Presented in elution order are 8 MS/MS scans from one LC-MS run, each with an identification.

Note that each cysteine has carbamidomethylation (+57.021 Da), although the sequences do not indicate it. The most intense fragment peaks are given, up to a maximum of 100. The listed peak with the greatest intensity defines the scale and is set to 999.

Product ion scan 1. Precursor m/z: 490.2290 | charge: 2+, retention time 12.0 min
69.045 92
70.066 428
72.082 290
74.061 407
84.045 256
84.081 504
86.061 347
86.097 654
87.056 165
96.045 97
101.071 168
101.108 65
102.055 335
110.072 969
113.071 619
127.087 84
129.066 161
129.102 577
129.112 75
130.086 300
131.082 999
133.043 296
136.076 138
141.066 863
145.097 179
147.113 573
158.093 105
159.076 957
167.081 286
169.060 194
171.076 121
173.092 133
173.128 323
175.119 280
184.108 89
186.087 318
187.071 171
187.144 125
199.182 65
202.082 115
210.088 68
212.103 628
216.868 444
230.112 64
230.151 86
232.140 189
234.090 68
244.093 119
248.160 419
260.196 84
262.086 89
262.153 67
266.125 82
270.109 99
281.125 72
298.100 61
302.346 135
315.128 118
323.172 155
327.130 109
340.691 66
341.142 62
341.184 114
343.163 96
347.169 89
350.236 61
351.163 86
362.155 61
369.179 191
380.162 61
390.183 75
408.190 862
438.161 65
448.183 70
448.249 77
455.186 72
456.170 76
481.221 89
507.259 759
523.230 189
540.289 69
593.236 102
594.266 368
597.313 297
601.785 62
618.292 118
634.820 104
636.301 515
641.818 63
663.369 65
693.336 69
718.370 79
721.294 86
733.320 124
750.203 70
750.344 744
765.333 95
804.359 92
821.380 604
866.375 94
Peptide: GTANEVCTK
Conf.: 99%
Modifications: only the fixed ones
Elemental formula: C38H66N12O16S
Matched intensity: 57%
Measured neutral mass: 978.443 Da
Residues whose order the peaks leave open: G1-T2
Fragment assignments: 147.113 = y1, 248.160 = y2, 408.190 = y3, 507.259 = y4, 636.301 = y5, 750.344 = y6, 821.380 = y7, 159.076 = b2, 230.112 = b3, 129.102 = y1-H2O, 130.086 = y1-NH3, 230.151 = y2-H2O, 390.183 = y3-H2O, 618.292 = y5-H2O, 733.320 = y6-NH3, 804.359 = y7-NH3, 141.066 = b2-H2O, 212.103 = b3-H2O, 327.130 = b4-NH3, 455.186 = b5-H2O, 456.170 = b5-NH3, 131.082 = a2, 481.221 = precursor-H2O^2+, 145.097 = TA-CO internal, 158.093 = AN-CO internal, 173.092 = TA internal, 186.087 = AN internal, 234.090 = CT-CO internal, 244.093 = NE internal, 262.086 = CT internal, 315.128 = ANE internal, 343.163 = NEV internal, 72.082 = immonium V, 74.061 = immonium T, 84.045 = immonium E-H2O, 84.081 = immonium K-NH3, 87.056 = immonium N, 101.108 = immonium K, 102.055 = immonium E, 133.043 = immonium C(cam)

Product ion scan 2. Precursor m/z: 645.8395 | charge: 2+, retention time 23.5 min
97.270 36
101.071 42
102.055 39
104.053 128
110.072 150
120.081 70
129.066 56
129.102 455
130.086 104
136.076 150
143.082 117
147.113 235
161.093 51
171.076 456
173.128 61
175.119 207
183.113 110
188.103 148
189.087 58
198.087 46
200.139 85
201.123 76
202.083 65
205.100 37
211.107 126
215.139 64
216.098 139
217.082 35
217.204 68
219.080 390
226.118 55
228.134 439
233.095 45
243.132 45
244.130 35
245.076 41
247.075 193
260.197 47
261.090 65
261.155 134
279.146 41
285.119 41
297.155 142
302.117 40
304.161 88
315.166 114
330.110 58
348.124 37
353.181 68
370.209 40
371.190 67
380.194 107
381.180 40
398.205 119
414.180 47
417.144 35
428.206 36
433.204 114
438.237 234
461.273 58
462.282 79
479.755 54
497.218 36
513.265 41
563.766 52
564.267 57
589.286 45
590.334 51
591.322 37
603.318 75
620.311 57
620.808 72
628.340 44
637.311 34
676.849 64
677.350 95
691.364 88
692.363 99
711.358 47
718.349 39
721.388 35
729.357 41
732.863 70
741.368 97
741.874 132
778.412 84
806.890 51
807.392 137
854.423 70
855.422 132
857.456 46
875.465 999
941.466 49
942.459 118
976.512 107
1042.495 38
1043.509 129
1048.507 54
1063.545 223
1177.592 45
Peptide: INSTPGMQTTLK
Conf.: 99%
Modifications: none
Elemental formula: C54H95N15O19S
Matched intensity: 39%
Measured neutral mass: 1289.664 Da
Residues whose order the peaks leave open: M7-T10
Fragment assignments: 147.113 = y1, 260.197 = y2, 721.388 = y6, 778.412 = y7, 875.465 = y8, 438.237 = y8^2+, 976.512 = y9, 1063.545 = y10, 1177.592 = y11, 228.134 = b2, 315.166 = b3, 513.265 = b5, 129.102 = y1-H2O, 130.086 = y1-NH3, 857.456 = y8-H2O, 479.755 = y9-H2O^2+, 211.107 = b2-NH3, 297.155 = b3-H2O, 398.205 = b4-H2O, 200.139 = a2, 414.180 = PGMQ internal, 101.071 = immonium Q, 104.053 = immonium M
Probable second peptide in the scan: DMTSYTETVNK (2+, m/z 644.79): 247.075 = b2, 261.155 = y2, 348.124 = b3, 461.273 = y4, 691.364 = y6, 854.423 = y7

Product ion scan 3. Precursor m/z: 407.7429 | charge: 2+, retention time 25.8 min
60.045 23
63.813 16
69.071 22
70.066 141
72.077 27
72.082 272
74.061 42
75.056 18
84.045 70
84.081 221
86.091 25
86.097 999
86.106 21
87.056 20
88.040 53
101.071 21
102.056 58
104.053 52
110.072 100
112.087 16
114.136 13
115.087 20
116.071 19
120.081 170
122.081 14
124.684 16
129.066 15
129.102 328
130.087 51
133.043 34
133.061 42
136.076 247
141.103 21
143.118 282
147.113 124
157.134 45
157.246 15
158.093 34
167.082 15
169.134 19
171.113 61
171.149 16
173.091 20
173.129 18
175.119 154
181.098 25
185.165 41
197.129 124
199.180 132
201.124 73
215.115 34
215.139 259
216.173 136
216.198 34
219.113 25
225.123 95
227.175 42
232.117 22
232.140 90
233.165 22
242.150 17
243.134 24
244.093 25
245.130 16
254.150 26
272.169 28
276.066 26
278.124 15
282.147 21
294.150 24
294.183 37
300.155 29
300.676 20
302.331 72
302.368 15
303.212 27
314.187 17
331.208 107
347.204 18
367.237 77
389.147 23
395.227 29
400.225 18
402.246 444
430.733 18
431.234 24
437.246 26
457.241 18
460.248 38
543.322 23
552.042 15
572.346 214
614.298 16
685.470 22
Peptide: ELGIAVGR
Conf.: 99%
Modifications: none
Elemental formula: C35H63N11O11
Matched intensity: 49%
Measured neutral mass: 813.471 Da
Residues whose order the peaks leave open: E1-L2
Fragment assignments: 175.119 = y1, 232.140 = y2, 331.208 = y3, 402.246 = y4, 572.346 = y6, 243.134 = b2, 300.155 = b3, 158.093 = y1-NH3, 215.115 = y2-NH3, 314.187 = y3-NH3, 225.123 = b2-H2O, 282.147 = b3-H2O, 395.227 = b4-H2O, 102.056 = a1, 215.139 = a2, 143.118 = LG-CO internal, 171.113 = LG internal, 242.150 = GIA internal, 72.082 = immonium V, 84.045 = immonium E-H2O, 86.097 = immonium L/I, 112.087 = immonium R-NH3

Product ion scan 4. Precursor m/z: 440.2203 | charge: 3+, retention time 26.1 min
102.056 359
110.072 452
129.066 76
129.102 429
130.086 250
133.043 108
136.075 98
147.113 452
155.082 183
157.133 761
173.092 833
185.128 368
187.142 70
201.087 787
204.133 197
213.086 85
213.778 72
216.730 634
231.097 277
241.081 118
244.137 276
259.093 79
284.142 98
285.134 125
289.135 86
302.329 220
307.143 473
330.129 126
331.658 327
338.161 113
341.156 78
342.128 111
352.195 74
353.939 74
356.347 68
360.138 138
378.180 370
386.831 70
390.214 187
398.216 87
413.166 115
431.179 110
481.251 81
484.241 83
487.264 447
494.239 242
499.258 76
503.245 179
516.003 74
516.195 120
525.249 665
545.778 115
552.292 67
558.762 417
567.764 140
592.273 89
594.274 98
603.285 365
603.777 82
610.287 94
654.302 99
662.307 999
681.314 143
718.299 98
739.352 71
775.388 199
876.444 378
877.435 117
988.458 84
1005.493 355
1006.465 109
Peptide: IAEETIHFACK
Conf.: 99%
Modifications: only the fixed ones
Elemental formula: C58H91N15O18S
Matched intensity: 69%
Species: Giardia duodenalis
Measured neutral mass: 1317.639 Da
Residues whose order the peaks leave open: none
Fragment assignments: 147.113 = y1, 307.143 = y2, 378.180 = y3, 525.249 = y4, 662.307 = y5, 331.658 = y5^2+, 775.388 = y6, 876.444 = y7, 503.245 = y8^2+, 567.764 = y9^2+, 603.285 = y10^2+, 185.128 = b2, 129.102 = y1-H2O, 130.086 = y1-NH3, 289.135 = y2-H2O, 988.458 = y8-NH3, 494.239 = y8-H2O^2+, 558.762 = y9-H2O^2+, 594.274 = y10-H2O^2+, 157.133 = a2, 173.092 = AE-CO internal, 201.087 = AE internal, 213.086 = ET-H2O internal, 231.097 = ET internal, 241.081 = EE-H2O internal, 259.093 = EE internal, 285.134 = HF internal, 330.129 = AEE internal, 342.128 = EET-H2O internal, 352.195 = TIH internal, 360.138 = EET internal, 398.216 = IHF internal, 431.179 = AEET internal, 102.056 = immonium E, 110.072 = immonium H, 133.043 = immonium C(cam)

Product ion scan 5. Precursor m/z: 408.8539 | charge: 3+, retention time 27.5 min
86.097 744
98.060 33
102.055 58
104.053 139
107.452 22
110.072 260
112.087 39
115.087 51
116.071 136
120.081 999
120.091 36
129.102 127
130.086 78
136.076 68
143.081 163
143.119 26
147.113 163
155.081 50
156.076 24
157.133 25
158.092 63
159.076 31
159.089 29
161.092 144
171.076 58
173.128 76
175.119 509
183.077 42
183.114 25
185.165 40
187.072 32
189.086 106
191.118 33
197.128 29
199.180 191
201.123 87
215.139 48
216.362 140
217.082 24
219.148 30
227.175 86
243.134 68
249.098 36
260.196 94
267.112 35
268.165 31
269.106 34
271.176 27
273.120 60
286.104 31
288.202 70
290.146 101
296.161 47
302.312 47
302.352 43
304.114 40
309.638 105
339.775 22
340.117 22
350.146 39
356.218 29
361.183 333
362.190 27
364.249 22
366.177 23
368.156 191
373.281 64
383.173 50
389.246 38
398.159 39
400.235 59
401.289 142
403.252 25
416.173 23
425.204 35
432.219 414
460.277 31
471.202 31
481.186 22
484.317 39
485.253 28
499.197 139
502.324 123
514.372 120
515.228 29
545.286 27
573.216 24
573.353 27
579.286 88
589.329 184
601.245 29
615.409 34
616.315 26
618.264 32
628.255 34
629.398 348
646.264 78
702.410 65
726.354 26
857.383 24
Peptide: TEHMFFAADR
Conf.: 99%
Modifications: none
Elemental formula: C54H77N15O16S
Matched intensity: 40%
Species: Giardia duodenalis
Measured neutral mass: 1223.540 Da
Residues whose order the peaks leave open: T1-H3
Fragment assignments: 175.119 = y1, 290.146 = y2, 361.183 = y3, 432.219 = y4, 579.286 = y5, 726.354 = y6, 368.156 = b3, 499.197 = b4, 646.264 = b5, 158.092 = y1-NH3, 273.120 = y2-NH3, 350.146 = b3-H2O, 481.186 = b4-H2O, 628.255 = b5-H2O, 471.202 = a4, 416.173 = HMF internal, 102.055 = immonium E, 104.053 = immonium M, 110.072 = immonium H, 112.087 = immonium R-NH3, 120.081 = immonium F
Probable second peptide in the scan: STDLLIR (2+, m/z 409.24): 189.086 = b2, 288.202 = y2, 304.114 = b3, 401.289 = y3, 514.372 = y4, 629.398 = y5

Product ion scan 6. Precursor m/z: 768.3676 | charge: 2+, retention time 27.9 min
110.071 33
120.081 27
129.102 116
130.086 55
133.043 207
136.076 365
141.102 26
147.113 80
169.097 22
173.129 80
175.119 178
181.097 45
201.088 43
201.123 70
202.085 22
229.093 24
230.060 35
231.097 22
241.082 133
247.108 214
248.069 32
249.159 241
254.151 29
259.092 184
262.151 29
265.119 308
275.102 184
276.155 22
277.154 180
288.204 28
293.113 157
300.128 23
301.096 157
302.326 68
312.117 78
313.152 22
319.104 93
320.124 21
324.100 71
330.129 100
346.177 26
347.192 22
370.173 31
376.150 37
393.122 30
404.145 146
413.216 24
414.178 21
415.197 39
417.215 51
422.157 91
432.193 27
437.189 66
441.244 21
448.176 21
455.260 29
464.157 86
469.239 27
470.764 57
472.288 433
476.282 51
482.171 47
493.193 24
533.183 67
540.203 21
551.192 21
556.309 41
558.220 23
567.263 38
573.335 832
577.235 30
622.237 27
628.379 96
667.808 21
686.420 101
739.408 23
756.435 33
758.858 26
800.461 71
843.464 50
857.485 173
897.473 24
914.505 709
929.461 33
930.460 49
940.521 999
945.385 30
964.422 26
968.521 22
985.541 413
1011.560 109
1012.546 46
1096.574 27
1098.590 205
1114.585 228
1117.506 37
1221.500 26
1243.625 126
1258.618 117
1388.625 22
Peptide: EYEEAGGNIPSTIR
Conf.: 99%
Modifications: none
Elemental formula: C65H102N18O25
Matched intensity: 49%
Measured neutral mass: 1534.721 Da
Residues whose order the peaks leave open: E1-Y2, S11-T12
Fragment assignments: 175.119 = y1, 288.204 = y2, 476.282 = y4, 573.335 = y5, 686.420 = y6, 800.461 = y7, 857.485 = y8, 914.505 = y9, 985.541 = y10, 1114.585 = y11, 1243.625 = y12, 293.113 = b2, 422.157 = b3, 551.192 = b4, 622.237 = b5, 556.309 = y5-NH3, 897.473 = y9-NH3, 968.521 = y10-NH3, 1096.574 = y11-H2O, 275.102 = b2-H2O, 404.145 = b3-H2O, 533.183 = b4-H2O, 265.119 = a2, 201.088 = EA internal, 229.093 = GGN internal, 231.097 = EE-CO internal, 241.082 = EE-H2O internal, 259.092 = EE internal, 300.128 = AGGN internal, 312.117 = EEA-H2O internal, 330.129 = EEA internal, 493.193 = YEEA internal, 136.076 = immonium Y
Probable second peptide in the scan: IYCSAPSQGVPLSR (2+, m/z 767.89): 262.151 = y2, 277.154 = b2, 472.288 = y4, 628.379 = y6, 756.435 = y7, 843.464 = y8, 940.521 = y9, 964.422 = b9, 1011.560 = y10, 1098.590 = y11, 1258.618 = y12

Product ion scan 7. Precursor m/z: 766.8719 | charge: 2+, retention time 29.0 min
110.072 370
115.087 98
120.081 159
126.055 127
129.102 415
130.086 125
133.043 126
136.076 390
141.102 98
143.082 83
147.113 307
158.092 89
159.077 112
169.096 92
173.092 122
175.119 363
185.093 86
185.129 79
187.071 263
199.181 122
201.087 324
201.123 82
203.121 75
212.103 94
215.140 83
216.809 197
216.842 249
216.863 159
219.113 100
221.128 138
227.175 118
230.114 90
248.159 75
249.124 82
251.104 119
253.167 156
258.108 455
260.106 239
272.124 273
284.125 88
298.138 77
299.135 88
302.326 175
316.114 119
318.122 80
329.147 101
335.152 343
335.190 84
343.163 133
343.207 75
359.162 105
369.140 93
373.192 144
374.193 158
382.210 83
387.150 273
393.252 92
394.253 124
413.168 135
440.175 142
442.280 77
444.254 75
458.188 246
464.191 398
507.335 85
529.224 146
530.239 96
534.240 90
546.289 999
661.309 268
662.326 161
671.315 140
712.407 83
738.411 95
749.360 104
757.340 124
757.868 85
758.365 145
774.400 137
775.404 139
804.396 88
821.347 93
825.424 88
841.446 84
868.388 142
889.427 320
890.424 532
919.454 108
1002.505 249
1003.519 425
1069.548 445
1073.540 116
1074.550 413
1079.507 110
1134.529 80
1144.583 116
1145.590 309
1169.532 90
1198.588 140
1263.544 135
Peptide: LRELAEELDECR
Conf.: 99%
Modifications: only the fixed ones
Elemental formula: C62H105N19O24S
Matched intensity: 18%
Measured neutral mass: 1531.729 Da
Residues whose order the peaks leave open: L1-R2, L4-E6, L8-D9
Fragment assignments: 175.119 = y1, 335.152 = y2, 464.191 = y3, 821.347 = y6, 1134.529 = y9, 1263.544 = y10, 712.407 = b6, 841.446 = b7, 1069.548 = b9, 1198.588 = b10, 158.092 = y1-NH3, 318.122 = y2-NH3, 253.167 = b2-NH3, 382.210 = b3-NH3, 671.315 = b11-NH3^2+, 757.868 = precursor-H2O^2+, 758.365 = precursor-NH3^2+, 133.043 = immonium C(cam)
Probable second peptide in the scan: ADAEAAIDIDPNSTK (2+, m/z 765.87): 147.113 = y1, 187.071 = b2, 248.159 = y2, 258.108 = b3, 335.190 = y3, 387.150 = b4, 458.188 = b5, 529.224 = b6, 546.289 = y5, 757.340 = b8, 774.400 = y7, 889.427 = y8, 1002.505 = y9, 1144.583 = y11

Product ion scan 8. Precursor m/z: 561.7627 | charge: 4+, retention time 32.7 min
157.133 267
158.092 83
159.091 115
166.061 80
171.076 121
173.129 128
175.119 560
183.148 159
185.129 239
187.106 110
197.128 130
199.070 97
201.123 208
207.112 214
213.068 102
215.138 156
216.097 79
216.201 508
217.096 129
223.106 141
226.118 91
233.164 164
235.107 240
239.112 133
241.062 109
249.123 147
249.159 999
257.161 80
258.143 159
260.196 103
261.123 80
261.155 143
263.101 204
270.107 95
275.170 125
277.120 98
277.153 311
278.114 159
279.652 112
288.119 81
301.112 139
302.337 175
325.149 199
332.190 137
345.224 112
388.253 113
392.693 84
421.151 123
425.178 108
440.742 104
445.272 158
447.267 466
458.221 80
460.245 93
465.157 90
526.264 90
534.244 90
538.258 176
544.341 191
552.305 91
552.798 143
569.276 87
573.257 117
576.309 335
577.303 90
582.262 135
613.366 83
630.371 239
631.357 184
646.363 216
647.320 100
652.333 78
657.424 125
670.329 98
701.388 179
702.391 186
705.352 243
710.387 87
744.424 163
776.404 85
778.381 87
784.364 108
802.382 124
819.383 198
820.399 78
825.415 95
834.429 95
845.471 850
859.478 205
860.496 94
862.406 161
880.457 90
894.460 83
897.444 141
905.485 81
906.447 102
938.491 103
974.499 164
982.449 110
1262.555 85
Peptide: CPYIIHYTDVYNEEGSKR
Conf.: 99%
Modifications: only the fixed ones
Elemental formula: C99H146N26O32S
Matched intensity: 15%
Measured neutral mass: 2243.022 Da
Residues whose order the peaks leave open: C1-Y3, Y7-D9, Y11-N12, G15-K17
Fragment assignments: 175.119 = y1, 447.267 = y4, 576.309 = y5, 705.352 = y6, 982.449 = y8, 421.151 = b3, 647.320 = b5, 392.693 = b6^2+, 582.262 = b9^2+, 158.092 = y1-NH3, 279.652 = y5-H2O^2+, 573.257 = b9-H2O^2+

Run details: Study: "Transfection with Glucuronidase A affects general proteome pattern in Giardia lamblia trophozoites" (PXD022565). The sample comes from Giardia duodenalis assemblage B. The enzyme used for digestion was trypsin. Spectra from Q Exactive HF, fragmentation method HCD.